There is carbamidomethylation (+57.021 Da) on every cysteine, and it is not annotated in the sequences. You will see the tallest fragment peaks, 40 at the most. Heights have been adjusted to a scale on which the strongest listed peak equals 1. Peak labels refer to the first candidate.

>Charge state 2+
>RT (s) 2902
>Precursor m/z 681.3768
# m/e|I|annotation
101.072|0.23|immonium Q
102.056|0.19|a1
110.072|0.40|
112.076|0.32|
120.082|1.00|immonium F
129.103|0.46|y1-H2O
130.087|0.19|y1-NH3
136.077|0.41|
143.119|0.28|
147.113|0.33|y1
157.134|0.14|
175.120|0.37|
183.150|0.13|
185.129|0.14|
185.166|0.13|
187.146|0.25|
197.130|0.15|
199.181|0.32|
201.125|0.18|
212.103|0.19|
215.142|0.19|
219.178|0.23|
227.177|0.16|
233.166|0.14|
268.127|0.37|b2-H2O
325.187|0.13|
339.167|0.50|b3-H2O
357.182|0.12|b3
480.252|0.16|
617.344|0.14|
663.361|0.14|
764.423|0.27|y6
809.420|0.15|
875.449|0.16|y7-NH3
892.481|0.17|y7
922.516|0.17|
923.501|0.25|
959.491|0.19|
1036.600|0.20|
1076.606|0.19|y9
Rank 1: EK[Formyl]ALQFLEEVK [medium, 70%]; alternatively [Formyl]-EKALQFLEEVK [very low, 15%]; alternatively anything else [very low, 15%]
Protein's organism: Homo sapiens

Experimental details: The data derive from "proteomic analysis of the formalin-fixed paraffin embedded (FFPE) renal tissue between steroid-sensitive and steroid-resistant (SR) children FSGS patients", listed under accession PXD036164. The specimen is from Homo sapiens. Cleaved with trypsin. Acquisition details: instrument Q Exactive HF, fragmentation HCD.